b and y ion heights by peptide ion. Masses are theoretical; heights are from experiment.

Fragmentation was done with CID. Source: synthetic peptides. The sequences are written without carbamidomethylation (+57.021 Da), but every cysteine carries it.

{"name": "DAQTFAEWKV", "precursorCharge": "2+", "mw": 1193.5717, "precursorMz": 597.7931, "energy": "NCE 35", "ions": [
  {"mz": 187.071, "intensity": 3, "label": "b2"},
  {"mz": 246.181, "intensity": 31, "label": "y2"},
  {"mz": 315.130, "intensity": 31, "label": "b3"},
  {"mz": 390.208, "intensity": 1, "label": "y6++"},
  {"mz": 416.178, "intensity": 19, "label": "b4"},
  {"mz": 432.261, "intensity": 31, "label": "y3"},
  {"mz": 440.732, "intensity": 1, "label": "y7++"},
  {"mz": 504.761, "intensity": 35, "label": "y8++"},
  {"mz": 539.254, "intensity": 85, "label": "b9++"},
  {"mz": 540.280, "intensity": 65, "label": "y9++"},
  {"mz": 561.303, "intensity": 22, "label": "y4"},
  {"mz": 563.246, "intensity": 31, "label": "b5"},
  {"mz": 632.340, "intensity": 34, "label": "y5"},
  {"mz": 634.283, "intensity": 77, "label": "b6"},
  {"mz": 763.326, "intensity": 56, "label": "b7"},
  {"mz": 779.409, "intensity": 23, "label": "y6"},
  {"mz": 880.456, "intensity": 33, "label": "y7"},
  {"mz": 949.405, "intensity": 100, "label": "b8"},
  {"mz": 1008.515, "intensity": 6, "label": "y8"},
  {"mz": 1077.500, "intensity": 29, "label": "b9"},
  {"mz": 1079.552, "intensity": 2, "label": "y9"}
]}

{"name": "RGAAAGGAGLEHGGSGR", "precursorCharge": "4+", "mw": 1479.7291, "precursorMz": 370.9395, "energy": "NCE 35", "ions": [
  {"mz": 116.574, "intensity": 1, "label": "y2++"},
  {"mz": 143.087, "intensity": 1, "label": "b3++"},
  {"mz": 160.090, "intensity": 1, "label": "y3++"},
  {"mz": 175.119, "intensity": 1, "label": "y1"},
  {"mz": 190.763, "intensity": 1, "label": "y6+++"},
  {"mz": 214.124, "intensity": 3, "label": "b5++"},
  {"mz": 214.130, "intensity": 3, "label": "b2"},
  {"mz": 217.111, "intensity": 1, "label": "y5++"},
  {"mz": 232.140, "intensity": 1, "label": "y2"},
  {"mz": 233.777, "intensity": 1, "label": "y7+++"},
  {"mz": 242.635, "intensity": 8, "label": "b6++"},
  {"mz": 271.146, "intensity": 11, "label": "b7++"},
  {"mz": 271.472, "intensity": 11, "label": "y8+++"},
  {"mz": 285.167, "intensity": 2, "label": "b3"},
  {"mz": 285.641, "intensity": 2, "label": "y6++"},
  {"mz": 290.479, "intensity": 4, "label": "y9+++"},
  {"mz": 306.664, "intensity": 16, "label": "b8++"},
  {"mz": 314.158, "intensity": 12, "label": "y10+++"},
  {"mz": 319.172, "intensity": 1, "label": "y3"},
  {"mz": 333.165, "intensity": 19, "label": "y11+++"},
  {"mz": 335.175, "intensity": 5, "label": "b9++"},
  {"mz": 350.162, "intensity": 12, "label": "y7++"},
  {"mz": 350.181, "intensity": 12, "label": "b12+++"},
  {"mz": 356.204, "intensity": 14, "label": "b4"},
  {"mz": 375.851, "intensity": 1, "label": "y13+++"},
  {"mz": 376.194, "intensity": 1, "label": "y4"},
  {"mz": 388.195, "intensity": 1, "label": "b14+++"},
  {"mz": 391.717, "intensity": 4, "label": "b10++"},
  {"mz": 406.704, "intensity": 7, "label": "y8++"},
  {"mz": 417.206, "intensity": 1, "label": "b15+++"},
  {"mz": 423.209, "intensity": 1, "label": "y15+++"},
  {"mz": 427.241, "intensity": 21, "label": "b5"},
  {"mz": 433.215, "intensity": 3, "label": "y5"},
  {"mz": 435.215, "intensity": 100, "label": "y9++"},
  {"mz": 436.213, "intensity": 10, "label": "b16+++"},
  {"mz": 442.217, "intensity": 1, "label": "y16+++"},
  {"mz": 456.238, "intensity": 5, "label": "b11++"},
  {"mz": 470.733, "intensity": 19, "label": "y10++"},
  {"mz": 484.263, "intensity": 9, "label": "b6"},
  {"mz": 499.244, "intensity": 17, "label": "y11++"},
  {"mz": 524.768, "intensity": 1, "label": "b12++"},
  {"mz": 527.755, "intensity": 22, "label": "y12++"},
  {"mz": 541.284, "intensity": 17, "label": "b7"},
  {"mz": 553.279, "intensity": 1, "label": "b13++"},
  {"mz": 563.273, "intensity": 1, "label": "y13++"},
  {"mz": 570.274, "intensity": 1, "label": "y6"},
  {"mz": 598.792, "intensity": 1, "label": "y14++"},
  {"mz": 612.321, "intensity": 1, "label": "b8"},
  {"mz": 625.305, "intensity": 1, "label": "b15++"},
  {"mz": 669.343, "intensity": 1, "label": "b9"},
  {"mz": 699.317, "intensity": 1, "label": "y7"},
  {"mz": 940.460, "intensity": 1, "label": "y10"}
]}

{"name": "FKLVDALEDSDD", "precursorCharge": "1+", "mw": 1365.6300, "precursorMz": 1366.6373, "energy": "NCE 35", "ions": [
  {"mz": 389.255, "intensity": 1, "label": "b3"},
  {"mz": 451.131, "intensity": 1, "label": "y4"},
  {"mz": 488.323, "intensity": 6, "label": "b4"},
  {"mz": 580.173, "intensity": 2, "label": "y5"},
  {"mz": 603.350, "intensity": 28, "label": "b5"},
  {"mz": 674.387, "intensity": 12, "label": "b6"},
  {"mz": 693.257, "intensity": 2, "label": "y6"},
  {"mz": 764.294, "intensity": 7, "label": "y7"},
  {"mz": 787.471, "intensity": 32, "label": "b7"},
  {"mz": 879.321, "intensity": 4, "label": "y8"},
  {"mz": 916.514, "intensity": 38, "label": "b8"},
  {"mz": 978.390, "intensity": 4, "label": "y9"},
  {"mz": 1031.541, "intensity": 72, "label": "b9"},
  {"mz": 1091.474, "intensity": 7, "label": "y10"},
  {"mz": 1118.573, "intensity": 26, "label": "b10"},
  {"mz": 1219.569, "intensity": 3, "label": "y11"},
  {"mz": 1233.600, "intensity": 100, "label": "b11"}
]}

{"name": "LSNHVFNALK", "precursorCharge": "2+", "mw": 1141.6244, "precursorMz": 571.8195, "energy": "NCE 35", "ions": [
  {"mz": 201.123, "intensity": 1, "label": "b2"},
  {"mz": 260.197, "intensity": 2, "label": "y2"},
  {"mz": 276.150, "intensity": 2, "label": "b5++"},
  {"mz": 315.166, "intensity": 1, "label": "b3"},
  {"mz": 331.234, "intensity": 2, "label": "y3"},
  {"mz": 346.211, "intensity": 1, "label": "y6++"},
  {"mz": 414.740, "intensity": 6, "label": "y7++"},
  {"mz": 442.225, "intensity": 4, "label": "b8++"},
  {"mz": 445.277, "intensity": 3, "label": "y4"},
  {"mz": 452.225, "intensity": 5, "label": "b4"},
  {"mz": 471.761, "intensity": 14, "label": "y8++"},
  {"mz": 498.767, "intensity": 2, "label": "b9++"},
  {"mz": 515.277, "intensity": 12, "label": "y9++"},
  {"mz": 551.294, "intensity": 8, "label": "b5"},
  {"mz": 592.345, "intensity": 12, "label": "y5"},
  {"mz": 691.414, "intensity": 10, "label": "y6"},
  {"mz": 698.362, "intensity": 2, "label": "b6"},
  {"mz": 812.405, "intensity": 28, "label": "b7"},
  {"mz": 828.473, "intensity": 6, "label": "y7"},
  {"mz": 883.442, "intensity": 100, "label": "b8"},
  {"mz": 942.516, "intensity": 2, "label": "y8"},
  {"mz": 996.526, "intensity": 10, "label": "b9"},
  {"mz": 1029.548, "intensity": 1, "label": "y9"}
]}

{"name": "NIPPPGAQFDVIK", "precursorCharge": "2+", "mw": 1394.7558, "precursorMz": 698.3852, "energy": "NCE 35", "ions": [
  {"mz": 228.134, "intensity": 1, "label": "b2"},
  {"mz": 260.197, "intensity": 1, "label": "y2"},
  {"mz": 325.187, "intensity": 1, "label": "b3"},
  {"mz": 359.265, "intensity": 1, "label": "y3"},
  {"mz": 375.213, "intensity": 1, "label": "y6++"},
  {"mz": 422.240, "intensity": 1, "label": "b4"},
  {"mz": 439.243, "intensity": 1, "label": "y8++"},
  {"mz": 474.292, "intensity": 1, "label": "y4"},
  {"mz": 519.293, "intensity": 1, "label": "b5"},
  {"mz": 536.295, "intensity": 1, "label": "y10++"},
  {"mz": 576.314, "intensity": 1, "label": "b6"},
  {"mz": 584.822, "intensity": 100, "label": "y11++"},
  {"mz": 621.361, "intensity": 1, "label": "y5"},
  {"mz": 647.351, "intensity": 1, "label": "b7"},
  {"mz": 749.419, "intensity": 1, "label": "y6"},
  {"mz": 775.410, "intensity": 1, "label": "b8"},
  {"mz": 820.456, "intensity": 1, "label": "y7"},
  {"mz": 877.478, "intensity": 1, "label": "y8"},
  {"mz": 922.478, "intensity": 1, "label": "b9"},
  {"mz": 974.531, "intensity": 1, "label": "y9"},
  {"mz": 1037.505, "intensity": 1, "label": "b10"},
  {"mz": 1071.583, "intensity": 1, "label": "y10"},
  {"mz": 1136.573, "intensity": 1, "label": "b11"},
  {"mz": 1168.636, "intensity": 5, "label": "y11"},
  {"mz": 1249.658, "intensity": 1, "label": "b12"}
]}

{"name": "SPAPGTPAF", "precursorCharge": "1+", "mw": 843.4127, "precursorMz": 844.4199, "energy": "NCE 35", "ions": [
  {"mz": 237.123, "intensity": 1, "label": "y2"},
  {"mz": 256.129, "intensity": 2, "label": "b3"},
  {"mz": 334.176, "intensity": 15, "label": "y3"},
  {"mz": 353.182, "intensity": 1, "label": "b4"},
  {"mz": 410.203, "intensity": 1, "label": "b5"},
  {"mz": 435.224, "intensity": 2, "label": "y4"},
  {"mz": 492.245, "intensity": 1, "label": "y5"},
  {"mz": 511.251, "intensity": 30, "label": "b6"},
  {"mz": 589.298, "intensity": 100, "label": "y6"},
  {"mz": 608.304, "intensity": 1, "label": "b7"},
  {"mz": 660.335, "intensity": 28, "label": "y7"},
  {"mz": 679.341, "intensity": 11, "label": "b8"},
  {"mz": 757.388, "intensity": 1, "label": "y8"}
]}

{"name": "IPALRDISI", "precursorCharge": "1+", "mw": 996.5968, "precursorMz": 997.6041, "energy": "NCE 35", "ions": [
  {"mz": 282.181, "intensity": 1, "label": "b3"},
  {"mz": 332.218, "intensity": 1, "label": "y3"},
  {"mz": 395.265, "intensity": 3, "label": "b4"},
  {"mz": 447.245, "intensity": 1, "label": "y4"},
  {"mz": 551.366, "intensity": 13, "label": "b5"},
  {"mz": 603.346, "intensity": 5, "label": "y5"},
  {"mz": 666.393, "intensity": 26, "label": "b6"},
  {"mz": 716.430, "intensity": 5, "label": "y6"},
  {"mz": 779.477, "intensity": 8, "label": "b7"},
  {"mz": 787.467, "intensity": 20, "label": "y7"},
  {"mz": 866.509, "intensity": 47, "label": "b8"},
  {"mz": 884.520, "intensity": 100, "label": "y8"}
]}

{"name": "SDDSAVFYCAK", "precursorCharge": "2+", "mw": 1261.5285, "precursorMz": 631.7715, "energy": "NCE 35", "ions": [
  {"mz": 203.066, "intensity": 3, "label": "b2"},
  {"mz": 218.150, "intensity": 2, "label": "y2"},
  {"mz": 318.093, "intensity": 6, "label": "b3"},
  {"mz": 344.660, "intensity": 1, "label": "y5++"},
  {"mz": 378.181, "intensity": 14, "label": "y3"},
  {"mz": 394.194, "intensity": 1, "label": "y6++"},
  {"mz": 405.125, "intensity": 7, "label": "b4"},
  {"mz": 473.229, "intensity": 1, "label": "y8++"},
  {"mz": 476.162, "intensity": 23, "label": "b5"},
  {"mz": 530.742, "intensity": 3, "label": "y9++"},
  {"mz": 541.244, "intensity": 39, "label": "y4"},
  {"mz": 575.231, "intensity": 46, "label": "b6"},
  {"mz": 588.255, "intensity": 1, "label": "y10++"},
  {"mz": 688.312, "intensity": 100, "label": "y5"},
  {"mz": 722.299, "intensity": 19, "label": "b7"},
  {"mz": 787.381, "intensity": 69, "label": "y6"},
  {"mz": 858.418, "intensity": 18, "label": "y7"},
  {"mz": 885.362, "intensity": 10, "label": "b8"},
  {"mz": 945.450, "intensity": 11, "label": "y8"},
  {"mz": 1045.393, "intensity": 5, "label": "b9"},
  {"mz": 1060.477, "intensity": 12, "label": "y9"},
  {"mz": 1116.430, "intensity": 12, "label": "b10"},
  {"mz": 1175.504, "intensity": 1, "label": "y10"}
]}